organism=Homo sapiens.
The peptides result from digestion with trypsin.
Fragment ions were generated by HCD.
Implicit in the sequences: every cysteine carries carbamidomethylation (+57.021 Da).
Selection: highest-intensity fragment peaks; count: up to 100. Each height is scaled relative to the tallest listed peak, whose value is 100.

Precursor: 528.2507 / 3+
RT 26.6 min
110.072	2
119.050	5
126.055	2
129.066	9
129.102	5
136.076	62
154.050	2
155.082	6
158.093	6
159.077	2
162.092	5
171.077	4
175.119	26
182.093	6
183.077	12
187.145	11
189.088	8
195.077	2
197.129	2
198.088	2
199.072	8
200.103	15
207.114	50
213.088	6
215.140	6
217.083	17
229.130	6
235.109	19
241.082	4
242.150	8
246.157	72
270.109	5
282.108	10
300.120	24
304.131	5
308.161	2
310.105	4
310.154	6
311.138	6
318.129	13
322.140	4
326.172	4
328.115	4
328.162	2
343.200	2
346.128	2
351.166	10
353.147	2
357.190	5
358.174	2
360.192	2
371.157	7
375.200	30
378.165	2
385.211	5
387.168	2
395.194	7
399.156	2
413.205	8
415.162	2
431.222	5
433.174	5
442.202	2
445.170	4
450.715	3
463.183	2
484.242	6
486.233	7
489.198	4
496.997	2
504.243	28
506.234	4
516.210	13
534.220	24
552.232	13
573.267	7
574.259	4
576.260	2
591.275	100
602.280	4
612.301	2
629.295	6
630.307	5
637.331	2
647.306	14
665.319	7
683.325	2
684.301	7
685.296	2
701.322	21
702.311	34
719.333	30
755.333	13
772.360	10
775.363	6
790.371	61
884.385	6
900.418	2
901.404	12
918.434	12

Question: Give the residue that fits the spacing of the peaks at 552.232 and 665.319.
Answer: Gap 113.087: leucine or isoleucine (L/I), residue mass 113.084.

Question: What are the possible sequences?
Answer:
- YASETLQAQSEEAR	0.99

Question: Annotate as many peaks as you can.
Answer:
136.076 immonium Y
158.093 y1-NH3
159.077 int. AS
175.119 y1
187.145 int. TL-CO
189.088 int. SE-CO
197.129 int. TL-H2O
199.072 int. SE-H2O
200.103 int. QA
207.114 a2
215.140 int. TL
217.083 int. SE
229.130 y2-NH3
235.109 b2
242.150 int. LQ
246.157 y2
300.120 int. SET-H2O
304.131 b3-H2O
318.129 int. SET
322.140 b3
328.115 int. SEE-H2O
328.162 int. QAQ
343.200 int. TLQ
346.128 int. SEE
351.166 y6-H2O++
357.190 y3-H2O
358.174 y3-NH3
375.200 y3
433.174 b4-H2O
450.715 y8-H2O++
486.233 y4-H2O
504.243 y4
534.220 b5-H2O
552.232 b5
573.267 y5-H2O
591.275 y5
647.306 b6-H2O
665.319 b6
701.322 y6-H2O
702.311 y6-NH3
719.333 y6
772.360 y7-H2O
775.363 b7-H2O
790.371 y7
900.418 y8-H2O
901.404 y8-NH3
918.434 y8

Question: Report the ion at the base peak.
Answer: The annotation at m/z 591.275 is y5, which stands for the last 5 residues (SEEAR), charge 1+.

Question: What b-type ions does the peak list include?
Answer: b2, b3, b5 and b6.

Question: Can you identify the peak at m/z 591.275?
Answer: Assignment for m/z 591.275: y5, i.e. the last 5 residues (SEEAR), charge 1+.

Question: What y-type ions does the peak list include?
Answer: y1, y2, y3, y4, y5, y6, y7 and y8.